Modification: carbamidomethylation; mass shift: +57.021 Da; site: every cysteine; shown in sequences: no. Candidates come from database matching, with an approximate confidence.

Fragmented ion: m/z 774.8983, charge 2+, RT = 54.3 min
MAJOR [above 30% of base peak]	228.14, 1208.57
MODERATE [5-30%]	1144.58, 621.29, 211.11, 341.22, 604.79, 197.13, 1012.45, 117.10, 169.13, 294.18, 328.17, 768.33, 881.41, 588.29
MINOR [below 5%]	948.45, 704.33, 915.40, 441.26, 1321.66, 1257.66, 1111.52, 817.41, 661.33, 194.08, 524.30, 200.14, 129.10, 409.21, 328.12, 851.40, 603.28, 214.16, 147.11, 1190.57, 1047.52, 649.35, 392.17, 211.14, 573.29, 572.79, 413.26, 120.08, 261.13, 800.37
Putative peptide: VQIPVMLM(ox)PDDFK
P(correct): 0.99
Formula: C70H113N15O20S2 | Calculated monoisotopic mass: 1547.7728 Da | Precursor mass error: +6.0 ppm | Explained intensity: 93% | Organism: Homo sapiens
Fragment assignments:
* 147.11 = y1+ +K
* 294.18 = y2+ +F
* 409.21 = y3+ +D
* 621.29 = y5+ +PD
* 768.33 = y6+ +M(ox)
* 881.41 = y7+ +L
* 1012.45 = y8+ +M
* 1111.52 = y9+ +V
* 1208.57 = y10+ +P
* 604.79 = y10++
* 1321.66 = y11+ +I
* 661.33 = y11++
* 228.14 = b2+ +VQ
* 341.22 = b3+ +I
* 129.10 = y1-H2O+
* 603.28 = y5-H2O+
* 704.33 = y6-CH4SO+
* 817.41 = y7-CH4SO+
* 948.45 = y8-CH4SO+
* 1047.52 = y9-CH4SO+
* 1144.58 = y10-CH4SO+
* 1190.57 = y10-H2O+
* 572.79 = y10-CH4SO++
* 1257.66 = y11-CH4SO+
* 211.11 = b2-NH3+
* 200.14 = a2+
* 169.13 = internal-PV-CO
* 197.13 = internal-PV
* 211.14 = internal-IP
* 261.13 = internal-LM(ox)
* 328.12 = internal-PDD
* 328.17 = internal-PVM
* 392.17 = internal-MLM(ox)
* 441.26 = internal-IPVM
* 588.29 = internal-PVMLM(ox)
* 120.08 = imm. F
* 573.29 = y10-CH4SO++ isotope

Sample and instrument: Derived from Homo sapiens. The method of fragmentation was HCD.